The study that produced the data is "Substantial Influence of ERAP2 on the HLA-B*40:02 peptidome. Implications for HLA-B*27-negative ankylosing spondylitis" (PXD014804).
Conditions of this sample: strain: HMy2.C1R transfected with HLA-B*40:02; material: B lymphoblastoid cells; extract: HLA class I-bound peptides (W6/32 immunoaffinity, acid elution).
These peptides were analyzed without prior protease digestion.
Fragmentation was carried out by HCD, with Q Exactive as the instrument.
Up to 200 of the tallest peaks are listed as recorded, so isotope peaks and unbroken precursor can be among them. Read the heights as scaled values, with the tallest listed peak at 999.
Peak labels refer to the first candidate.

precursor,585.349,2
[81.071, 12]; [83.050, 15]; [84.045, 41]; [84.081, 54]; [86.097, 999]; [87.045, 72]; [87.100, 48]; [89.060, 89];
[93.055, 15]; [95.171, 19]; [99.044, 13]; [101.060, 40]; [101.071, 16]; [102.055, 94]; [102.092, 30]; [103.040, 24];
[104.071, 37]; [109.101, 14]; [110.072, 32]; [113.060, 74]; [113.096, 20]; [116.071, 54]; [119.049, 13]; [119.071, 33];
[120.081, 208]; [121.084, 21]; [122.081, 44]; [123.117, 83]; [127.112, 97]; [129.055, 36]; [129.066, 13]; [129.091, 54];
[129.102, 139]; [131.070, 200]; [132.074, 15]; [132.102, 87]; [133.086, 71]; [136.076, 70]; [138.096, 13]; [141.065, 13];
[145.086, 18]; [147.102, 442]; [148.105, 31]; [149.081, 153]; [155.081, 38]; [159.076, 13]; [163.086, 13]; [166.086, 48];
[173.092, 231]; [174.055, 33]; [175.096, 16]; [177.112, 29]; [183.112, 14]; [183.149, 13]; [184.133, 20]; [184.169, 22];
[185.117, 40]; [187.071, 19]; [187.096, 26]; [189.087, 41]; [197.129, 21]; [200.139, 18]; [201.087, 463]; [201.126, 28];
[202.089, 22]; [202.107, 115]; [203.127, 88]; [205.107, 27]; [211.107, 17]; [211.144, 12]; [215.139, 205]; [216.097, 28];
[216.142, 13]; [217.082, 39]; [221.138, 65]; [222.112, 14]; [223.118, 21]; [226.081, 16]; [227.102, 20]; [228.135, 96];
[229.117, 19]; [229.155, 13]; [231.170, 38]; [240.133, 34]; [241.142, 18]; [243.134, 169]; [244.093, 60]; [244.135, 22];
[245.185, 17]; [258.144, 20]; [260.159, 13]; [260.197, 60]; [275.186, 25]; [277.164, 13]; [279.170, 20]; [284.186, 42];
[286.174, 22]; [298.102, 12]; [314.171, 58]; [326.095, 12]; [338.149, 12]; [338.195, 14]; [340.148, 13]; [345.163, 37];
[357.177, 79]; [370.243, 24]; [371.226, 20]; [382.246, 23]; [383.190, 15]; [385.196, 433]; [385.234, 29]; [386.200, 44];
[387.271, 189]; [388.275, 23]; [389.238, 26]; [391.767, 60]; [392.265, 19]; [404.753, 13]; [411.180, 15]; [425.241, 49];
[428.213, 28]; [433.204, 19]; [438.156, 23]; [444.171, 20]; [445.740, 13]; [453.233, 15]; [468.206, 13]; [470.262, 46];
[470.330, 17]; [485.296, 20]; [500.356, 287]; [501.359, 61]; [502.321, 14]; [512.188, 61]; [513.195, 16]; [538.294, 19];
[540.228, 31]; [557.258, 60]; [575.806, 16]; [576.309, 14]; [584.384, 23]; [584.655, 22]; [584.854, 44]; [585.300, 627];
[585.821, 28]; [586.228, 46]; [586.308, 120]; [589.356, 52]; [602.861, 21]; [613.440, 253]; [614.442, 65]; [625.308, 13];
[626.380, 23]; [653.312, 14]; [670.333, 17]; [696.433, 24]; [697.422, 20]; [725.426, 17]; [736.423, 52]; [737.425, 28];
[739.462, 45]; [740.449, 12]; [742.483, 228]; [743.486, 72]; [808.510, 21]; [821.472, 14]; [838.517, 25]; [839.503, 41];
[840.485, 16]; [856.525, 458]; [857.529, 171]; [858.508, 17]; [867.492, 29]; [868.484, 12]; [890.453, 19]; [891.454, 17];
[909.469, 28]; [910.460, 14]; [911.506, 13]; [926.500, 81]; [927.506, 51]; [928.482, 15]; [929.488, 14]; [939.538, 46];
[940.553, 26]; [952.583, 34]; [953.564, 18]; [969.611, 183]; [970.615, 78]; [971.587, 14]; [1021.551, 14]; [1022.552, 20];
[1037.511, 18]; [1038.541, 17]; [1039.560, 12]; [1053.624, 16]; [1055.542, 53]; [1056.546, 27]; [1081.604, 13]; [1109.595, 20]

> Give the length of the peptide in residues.
Number of residues: 10.

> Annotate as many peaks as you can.
132.102 y1 +L | 231.170 y2 +V | 387.271 y3 +R | 500.356 y4 +I | 613.440 y5 +I | 742.483 y6 +E | 856.525 y7 +N | 969.611 y8 +I | 201.087 b2 +AE | 314.171 b3 +I | 428.213 b4 +N | 557.258 b5 +E | 470.262 b8²⁺ +IIR | 370.243 y3-NH3 | 838.517 y7-H2O | 839.503 y7-NH3 | 952.583 y8-NH3 | 540.228 b5-NH3 | 653.312 b6-NH3 | 173.092 a2 | 286.174 a3 | 200.139 int(IN-CO) | 215.139 int(EI-CO) | 216.097 int(NE-CO) | 226.081 int(NE-H2O) | 228.135 int(IN) | 243.134 int(EI) | 244.093 int(NE) | 357.177 int(EIN) | 84.045 imm. E-H2O | 86.097 imm. L/I | 102.055 imm. E | 87.100 imm. L/I isotope | 202.089 b2 isotope | 216.142 int(EI-CO) isotope | 244.135 int(EI) isotope | 388.275 y3 isotope | 501.359 y4 isotope | 614.442 y5 isotope | 743.486 y6 isotope | 857.529 y7 isotope | 970.615 y8 isotope

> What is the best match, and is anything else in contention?
AEINEIIRVL
Confidence: firm

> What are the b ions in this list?
b2, b3, b4, b5 and b8.

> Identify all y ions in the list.
y1, y2, y3, y4, y5, y6, y7 and y8.

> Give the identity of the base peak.
The ion observed at m/z 86.097 is imm. L/I. It represents the immonium ion of leucine or isoleucine.